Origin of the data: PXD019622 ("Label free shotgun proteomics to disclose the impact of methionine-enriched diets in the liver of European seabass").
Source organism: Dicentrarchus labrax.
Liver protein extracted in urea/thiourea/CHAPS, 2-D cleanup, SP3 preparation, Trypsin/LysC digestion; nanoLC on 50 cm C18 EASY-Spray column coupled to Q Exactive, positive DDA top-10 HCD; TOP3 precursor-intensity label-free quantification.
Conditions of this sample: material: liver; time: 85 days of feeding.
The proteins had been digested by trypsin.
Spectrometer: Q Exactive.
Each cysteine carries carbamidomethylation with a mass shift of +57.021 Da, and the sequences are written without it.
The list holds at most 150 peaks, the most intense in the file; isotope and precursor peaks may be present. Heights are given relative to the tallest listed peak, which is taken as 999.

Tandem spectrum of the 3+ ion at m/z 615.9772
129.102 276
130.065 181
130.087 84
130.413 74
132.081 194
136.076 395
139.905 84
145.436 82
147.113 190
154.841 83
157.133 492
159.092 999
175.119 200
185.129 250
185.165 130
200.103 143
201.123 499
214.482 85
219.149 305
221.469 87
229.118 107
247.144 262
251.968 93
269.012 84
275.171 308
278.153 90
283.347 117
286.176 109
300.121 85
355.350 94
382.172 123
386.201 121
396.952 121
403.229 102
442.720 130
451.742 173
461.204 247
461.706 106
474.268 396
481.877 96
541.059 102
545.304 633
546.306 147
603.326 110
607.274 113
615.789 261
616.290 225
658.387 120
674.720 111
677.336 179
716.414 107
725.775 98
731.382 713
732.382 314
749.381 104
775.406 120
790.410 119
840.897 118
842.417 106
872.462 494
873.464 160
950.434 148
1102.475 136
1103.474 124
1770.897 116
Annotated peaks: 147.113: y1 +K | 275.171: y3 +AG | 403.229: y4 +Q | 474.268: y5 +A | 545.304: y6 +A | 731.382: y7 +W | 185.129: b2 +AL | 286.176: b3 +T | 129.102: y1-18 | 130.087: y1-17 | 386.201: y4-17 | 157.133: a2 | 159.092: imm W | 546.306: y6 iso1 | 732.382: y7 iso1
Matches:
1. ALTMQDLDNIWAAQAGK	0.99
Mods: none | Calculated monoisotopic mass: 1844.9091 Da | Explained intensity: 40% | Cleavages seen: 8 of 16 | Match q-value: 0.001 | Protein: ubiquitinyl hydrolase 1 (usp9, A0A8C4EQJ1) | Taxon: Dicentrarchus labrax | Residues whose order the peaks leave open: A1-L2, M4-I10, A15-G16